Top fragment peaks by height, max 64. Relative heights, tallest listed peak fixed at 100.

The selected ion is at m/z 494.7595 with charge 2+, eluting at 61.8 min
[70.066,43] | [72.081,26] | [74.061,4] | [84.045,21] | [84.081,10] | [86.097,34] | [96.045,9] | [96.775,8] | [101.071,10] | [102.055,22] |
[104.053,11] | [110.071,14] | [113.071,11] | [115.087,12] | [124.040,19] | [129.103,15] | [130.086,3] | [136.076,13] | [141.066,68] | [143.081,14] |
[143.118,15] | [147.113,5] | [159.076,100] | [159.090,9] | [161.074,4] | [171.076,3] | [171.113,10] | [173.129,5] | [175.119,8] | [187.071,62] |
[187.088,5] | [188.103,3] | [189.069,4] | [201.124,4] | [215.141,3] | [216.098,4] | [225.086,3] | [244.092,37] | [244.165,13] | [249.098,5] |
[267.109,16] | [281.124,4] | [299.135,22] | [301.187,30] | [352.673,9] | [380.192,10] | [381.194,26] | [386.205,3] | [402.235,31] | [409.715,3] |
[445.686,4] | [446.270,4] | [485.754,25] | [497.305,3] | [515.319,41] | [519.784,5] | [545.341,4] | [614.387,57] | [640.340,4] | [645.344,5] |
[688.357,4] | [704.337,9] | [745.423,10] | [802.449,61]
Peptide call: GEGMVLTGPK (prob. 0.99)
PTMs: none | Matched intensity: 64% | Source protein: DNA-directed RNA polymerase subunit beta' (rpoC, P0A8T8) | Position in protein: 522-531 | Species: Escherichia coli | Observed mass: 987.504 Da
Assigned peaks: 70.07 P immonium, 72.08 V immonium, 74.06 T immonium, 84.05 E-H2O immonium, 84.08 K-NH3 immonium, 86.10 L/I immonium, 102.06 E immonium, 104.05 M immonium, 129.10 y1-H2O+, 130.09 y1-NH3+, 147.11 y1+, 159.08 a2+, 161.07 GM-CO internal, 187.07 b2+, 189.07 GM internal, 215.14 LT internal, 216.10 a3+, 244.09 b3+, 244.17 y2+, 301.19 y3+, 402.24 y4+, 485.75 precursor-H2O++, 497.31 y5-H2O+, 515.32 y5+, 614.39 y6+, 745.42 y7+, 802.45 y8+

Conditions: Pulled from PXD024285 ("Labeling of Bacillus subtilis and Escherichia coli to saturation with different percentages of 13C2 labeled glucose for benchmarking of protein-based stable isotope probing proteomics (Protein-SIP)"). The study's record names Escherichia coli and Bacillus subtilis subsp. subtilis 6051-HGW. Enzyme: trypsin. MS2 spectra: HCD, acquired on Q Exactive Plus.